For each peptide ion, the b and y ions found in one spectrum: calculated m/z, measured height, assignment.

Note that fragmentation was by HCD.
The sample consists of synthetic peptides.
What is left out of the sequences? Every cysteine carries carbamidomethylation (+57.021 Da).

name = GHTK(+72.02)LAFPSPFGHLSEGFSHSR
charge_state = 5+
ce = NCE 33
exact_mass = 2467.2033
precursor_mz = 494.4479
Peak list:
175.119, 205 y1
195.088, 227 b2
243.625, 48 y4^2
248.629, 51 b4^2
262.151, 150 y2
296.135, 153 b3
305.171, 89 b5^2
317.159, 63 y5^2
340.690, 163 b6^2
345.670, 100 y6^2
399.210, 139 y3
453.707, 86 y8^2
454.218, 120 y12^3
486.242, 347 y4
486.569, 625 y13^3
496.251, 556 b4
515.580, 111 y14^3
547.930, 71 y15^3
578.778, 183 y10^2
607.289, 286 y11^2
609.336, 437 b5
633.310, 98 y5
680.373, 871 b6
680.823, 337 y12^2
690.332, 423 y6
729.350, 999 y13^2
772.866, 427 y14^2
819.374, 325 y7
821.392, 66 y15^2
827.441, 154 b7
906.406, 732 y8
1019.490, 366 y9
1360.639, 72 y12
$$$$

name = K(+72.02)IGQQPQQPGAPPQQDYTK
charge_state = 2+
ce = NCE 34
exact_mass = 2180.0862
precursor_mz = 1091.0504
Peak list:
147.113, 27 y1
314.207, 207 b2
371.229, 87 b3
411.224, 44 y3
499.287, 92 b4
627.346, 99 b5
654.309, 56 y5
782.368, 41 y6
879.421, 196 y7
976.473, 999 y8
980.516, 51 b8
1047.510, 51 y9
1201.585, 382 y11
1329.643, 27 y12
1554.755, 104 y14
$$$$

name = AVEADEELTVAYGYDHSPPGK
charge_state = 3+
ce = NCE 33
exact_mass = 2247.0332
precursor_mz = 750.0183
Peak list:
147.113, 295 y1
171.113, 824 b2
300.155, 327 b3
301.187, 294 y3
398.240, 999 y4
479.225, 83 y9^2
485.272, 275 y5
596.275, 141 y11^2
622.331, 176 y6
696.333, 143 y13^2
737.358, 163 y7
900.421, 91 y8
957.442, 499 y9
958.436, 209 b9
1120.506, 440 y10
1191.543, 610 y11
1290.611, 248 y12
1291.605, 186 b12
1391.659, 241 y13
1504.743, 104 y14
$$$$

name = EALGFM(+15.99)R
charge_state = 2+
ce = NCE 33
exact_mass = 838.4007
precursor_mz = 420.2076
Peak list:
175.119, 193 y1
201.087, 191 b2
263.626, 11 y4^2
314.171, 5 b3
320.168, 44 y5^2
322.154, 168 y2
469.223, 180 y3
526.244, 999 y4
639.328, 169 y5
710.365, 24 y6
$$$$

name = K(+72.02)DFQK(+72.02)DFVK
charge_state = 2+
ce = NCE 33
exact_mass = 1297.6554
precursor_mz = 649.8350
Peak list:
147.113, 673 y1
246.181, 236 y2
316.150, 912 b2
393.250, 296 y3
463.219, 565 b3
508.277, 338 y4
591.277, 378 b4
708.393, 669 y5
791.393, 84 b5
836.451, 385 y6
906.420, 122 b6
983.520, 999 y7
1053.489, 56 b7
1098.547, 906 y8
$$$$

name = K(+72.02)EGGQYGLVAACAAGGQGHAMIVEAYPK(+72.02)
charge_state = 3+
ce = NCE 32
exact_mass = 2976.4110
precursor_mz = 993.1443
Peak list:
110.071, 15 y1^2
219.134, 141 y1
316.187, 999 y2
330.166, 16 b2
396.680, 2 b7^2
444.209, 21 b4
453.222, 16 b8^2
479.250, 48 y3
502.756, 12 b9^2
538.275, 5 b10^2
547.284, 1 y9^2
572.267, 21 b5
573.793, 5 b11^2
708.353, 2 y12^2
735.331, 25 b6
765.375, 2 y14^2
778.398, 12 y6
781.867, 10 b16^2
792.352, 13 b7
905.436, 16 b8
942.937, 2 b19^2
987.464, 2 y19^2
1004.505, 16 b9
1075.542, 9 b10
1093.560, 8 y9
1122.051, 8 y22^2
1146.579, 3 b11
1203.583, 6 y23^2
1250.091, 1 b25^2
1296.123, 1 y25^2
1306.610, 3 b12
1377.647, 4 b13
1505.705, 1 b15
$$$$

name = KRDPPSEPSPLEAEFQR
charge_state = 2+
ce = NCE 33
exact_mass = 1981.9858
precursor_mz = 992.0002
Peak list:
175.119, 153 y1
285.203, 87 b2
303.178, 28 y2
400.230, 999 b3
450.246, 95 y3
497.283, 13 b4
497.751, 10 b9^2
650.326, 115 y5
681.368, 13 b6
792.389, 142 y14^2
810.410, 160 b7
904.944, 17 b16^2
927.953, 35 y16^2
989.505, 30 y8
994.495, 14 b9
1173.590, 278 y10
1204.632, 20 b11
1333.675, 72 b12
1389.664, 39 y12
1404.712, 19 b13
1486.717, 38 y13
1533.754, 62 b14
1583.770, 683 y14
1680.823, 21 b15
1698.797, 26 y15
1808.881, 32 b16
$$$$

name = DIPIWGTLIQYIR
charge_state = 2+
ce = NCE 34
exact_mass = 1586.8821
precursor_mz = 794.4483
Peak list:
175.119, 143 y1
229.118, 115 b2
288.203, 26 y2
326.171, 156 b3
439.255, 19 b4
451.266, 38 y3
579.325, 107 y4
692.409, 136 y5
783.404, 30 b7
805.493, 122 y6
906.541, 140 y7
963.562, 645 y8
1149.641, 999 y9
1262.726, 113 y10
1359.778, 128 y11
$$$$

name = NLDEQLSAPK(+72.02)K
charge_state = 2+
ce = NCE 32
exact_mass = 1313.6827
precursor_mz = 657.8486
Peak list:
147.113, 179 y1
228.134, 601 b2
343.161, 159 b3
347.229, 82 y2
358.221, 4 y6^2
444.282, 999 y3
472.204, 77 b4
515.319, 270 y4
544.285, 4 y9^2
600.262, 52 b5
602.351, 413 y5
713.346, 35 b6
715.435, 145 y6
800.378, 16 b7
843.493, 44 y7
871.416, 8 b8
972.536, 110 y8
1087.563, 385 y9
1168.584, 7 b10
1200.647, 2 y10
$$$$

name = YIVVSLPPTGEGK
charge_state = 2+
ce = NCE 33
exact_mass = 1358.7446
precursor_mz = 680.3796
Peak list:
147.113, 205 y1
204.134, 27 y2
277.155, 390 b2
343.179, 27 y7^2
376.223, 103 b3
542.306, 54 y11^2
588.299, 82 y6
685.352, 999 y7
798.436, 97 y8
885.468, 195 y9
984.536, 147 y10
1083.604, 112 y11
$$$$

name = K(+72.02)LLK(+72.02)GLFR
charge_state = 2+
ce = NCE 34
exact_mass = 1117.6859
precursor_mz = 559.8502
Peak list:
175.119, 402 y1
314.207, 276 b2
322.187, 92 y2
403.250, 26 y6^2
427.292, 193 b3
435.271, 32 y3
492.293, 385 y4
692.409, 534 y5
805.493, 999 y6
918.577, 306 y7
$$$$

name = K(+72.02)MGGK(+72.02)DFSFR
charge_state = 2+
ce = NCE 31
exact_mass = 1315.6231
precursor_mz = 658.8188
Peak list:
175.119, 211 y1
322.187, 61 y2
332.164, 156 b2
389.185, 128 b3
409.219, 78 y3
436.219, 5 y6^2
446.207, 70 b4
493.241, 1 y8^2
556.288, 238 y4
558.761, 13 y9^2
646.323, 7 b5
671.315, 149 y5
761.350, 7 b6
871.431, 58 y6
928.452, 94 y7
985.474, 999 y8
995.450, 4 b8
1116.514, 325 y9
$$$$